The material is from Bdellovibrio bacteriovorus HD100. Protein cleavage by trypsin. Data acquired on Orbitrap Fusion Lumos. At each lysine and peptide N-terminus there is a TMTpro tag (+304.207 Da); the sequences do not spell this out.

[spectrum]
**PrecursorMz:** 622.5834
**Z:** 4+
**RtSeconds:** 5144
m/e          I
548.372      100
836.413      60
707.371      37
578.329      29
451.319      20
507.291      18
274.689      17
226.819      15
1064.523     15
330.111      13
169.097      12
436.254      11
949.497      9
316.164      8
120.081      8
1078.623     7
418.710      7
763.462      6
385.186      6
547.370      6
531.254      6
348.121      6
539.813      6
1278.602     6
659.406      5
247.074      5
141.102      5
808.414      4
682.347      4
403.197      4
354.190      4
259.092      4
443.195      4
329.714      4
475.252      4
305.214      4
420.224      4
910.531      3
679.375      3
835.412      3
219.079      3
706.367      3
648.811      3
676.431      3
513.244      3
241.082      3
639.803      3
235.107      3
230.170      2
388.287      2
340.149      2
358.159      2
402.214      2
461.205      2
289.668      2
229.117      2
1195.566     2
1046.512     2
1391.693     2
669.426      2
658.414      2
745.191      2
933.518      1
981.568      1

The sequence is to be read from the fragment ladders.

From precursor m/z 622.5834 and charge 4+, the neutral mass comes to 2486.304 Da.

Reading from the C-terminal end, the y series starts at water plus a proton (19.018):
y1 451.319: +432.301 = K(+304.21)
y2 548.372: +97.053 = P
y3 676.431: +128.059 = Q
y4 763.462: +87.031 = S
y5 910.531: +147.069 = F
y6 981.568: +71.037 = A
y7 1078.623: +97.055 = P
What is left from the last y ion to MH+: 1408.69 = a gap, left open

b series | from N-terminus | start H+ (1.007):
b1 436.254: +435.247 = M with the terminal +304.21
b2 507.291: +71.037 = A
b3 578.329: +71.038 = A
b4 707.371: +129.042 = E
b5 836.413: +129.042 = E
b6 949.497: +113.084 = L/I
b7 1064.523: +115.026 = D
b8 1195.566: +131.043 = M

b 1195.566 plus y 1078.623 differs from the neutral mass plus two protons by 214.13 = tentatively L/I + T, order unknown

From these steps alone: MAAEELDM(214.13 Da)PAFSQPK. L = Leu or Ile.

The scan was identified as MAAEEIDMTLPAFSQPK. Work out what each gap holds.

214.13 Da is TL, whose residues add up to 214.132.
The whole peptide comes to 2486.305 Da, against 2486.304 measured.

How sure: high, 99%
Peak labels:
ion	m/z
immonium F	120.08
int(PA-CO)	141.10
int(PA)	169.10
int(DM-CO)	219.08
int(ID)	229.12
int(FS)	235.11
int(EE-H2O)	241.08
int(DM)	247.07
int(EE)	259.09
y2^2	274.69
intact tag	305.21
int(PAF)	316.16
int(DMT-H2O)	330.11
int(EID-H2O)	340.15
int(DMT)	348.12
int(EID)	358.16
int(PAFS)	403.20
b1	436.25
y1	451.32
int(IDMT)	461.21
b2	507.29
int(PAFSQ)	531.25
y7^2	539.81
y2	548.37
b3	578.33
y3-NH3	659.41
y3	676.43
a4	679.38
b4	707.37
y4	763.46
a5	808.41
b5	836.41
y5	910.53
b6	949.50
y6	981.57
b7-H2O	1046.51
b7	1064.52
y7	1078.62
b8	1195.57
b9-H2O	1278.60
b10-H2O	1391.69